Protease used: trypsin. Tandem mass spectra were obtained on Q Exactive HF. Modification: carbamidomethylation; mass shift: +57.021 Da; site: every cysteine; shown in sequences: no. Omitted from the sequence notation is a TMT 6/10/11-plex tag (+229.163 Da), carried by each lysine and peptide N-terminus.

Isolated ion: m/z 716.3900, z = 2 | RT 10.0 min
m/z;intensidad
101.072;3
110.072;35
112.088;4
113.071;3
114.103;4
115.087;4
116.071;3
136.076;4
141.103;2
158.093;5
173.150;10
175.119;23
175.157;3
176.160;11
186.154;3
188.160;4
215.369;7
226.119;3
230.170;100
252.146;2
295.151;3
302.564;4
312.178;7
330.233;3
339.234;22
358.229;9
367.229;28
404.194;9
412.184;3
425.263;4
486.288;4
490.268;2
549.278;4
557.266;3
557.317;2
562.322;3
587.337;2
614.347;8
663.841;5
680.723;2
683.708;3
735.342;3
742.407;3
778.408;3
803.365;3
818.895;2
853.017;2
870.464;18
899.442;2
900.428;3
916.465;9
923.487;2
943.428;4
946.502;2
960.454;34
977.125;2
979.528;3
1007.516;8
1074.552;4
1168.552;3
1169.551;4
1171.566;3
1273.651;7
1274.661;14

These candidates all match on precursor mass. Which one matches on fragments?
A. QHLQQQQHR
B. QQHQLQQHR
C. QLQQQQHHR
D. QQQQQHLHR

Chosen: D (QQQQQHLHR).

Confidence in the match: 90%
Peaks accounted for:
y1 175.119
y2 312.178
y3 425.263
y4 562.322
y7 946.502
y8 1074.552
b1 358.229
b2 486.288
b3 614.347
b4 742.407
b5 870.464
b6 1007.516
y1-NH3 158.093
y2-NH3 295.151
a1 330.233
a6 979.528
immonium Q 101.072
immonium H 110.072
immonium R-NH3 112.088
intact tag 230.170